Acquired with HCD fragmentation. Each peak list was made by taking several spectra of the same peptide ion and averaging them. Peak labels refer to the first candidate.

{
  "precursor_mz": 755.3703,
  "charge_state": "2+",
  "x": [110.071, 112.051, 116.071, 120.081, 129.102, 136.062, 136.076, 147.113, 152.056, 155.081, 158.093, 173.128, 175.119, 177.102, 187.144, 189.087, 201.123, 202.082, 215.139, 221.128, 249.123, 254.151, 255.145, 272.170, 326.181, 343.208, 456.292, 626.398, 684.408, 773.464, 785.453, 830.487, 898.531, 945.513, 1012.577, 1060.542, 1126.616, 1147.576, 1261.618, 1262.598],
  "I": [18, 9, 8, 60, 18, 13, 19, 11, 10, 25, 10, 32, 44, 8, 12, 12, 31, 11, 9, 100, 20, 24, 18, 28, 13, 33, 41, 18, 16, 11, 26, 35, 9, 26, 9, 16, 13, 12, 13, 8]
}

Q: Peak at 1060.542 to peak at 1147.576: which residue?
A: The difference is 87.034, which corresponds to serine (S), residue mass 87.032.

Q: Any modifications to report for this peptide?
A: The answer is yes: deamidation on N6.

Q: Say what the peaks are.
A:
m/z 175.119: y(1) +R
m/z 272.170: y(2) +P
m/z 343.208: y(3) +A
m/z 456.292: y(4) +L
m/z 626.398: y(6) +GL
m/z 773.464: y(7) +F
m/z 830.487: y(8) +G
m/z 945.513: y(9) +N(+0.98)
m/z 1060.542: y(10) +D
m/z 1147.576: y(11) +S
m/z 1261.618: y(12) +N
m/z 249.123: b(2) +TF
m/z 158.093: y(1)-NH3
m/z 255.145: y(2)-NH3
m/z 326.181: y(3)-NH3
m/z 221.128: a(2)
m/z 202.082: internal-NS
m/z 120.081: imm(F)

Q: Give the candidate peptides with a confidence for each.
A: TFNSDN(+0.98)GFGLLAPR - 0.99

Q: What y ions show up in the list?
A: y1, y2, y3, y4, y6, y7, y8, y9, y10, y11 and y12.

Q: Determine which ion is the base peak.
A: The signal at m/z 221.128 corresponds to a(2), namely the first 2 residues (TF), charge 1+, minus CO.

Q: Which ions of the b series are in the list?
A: b2.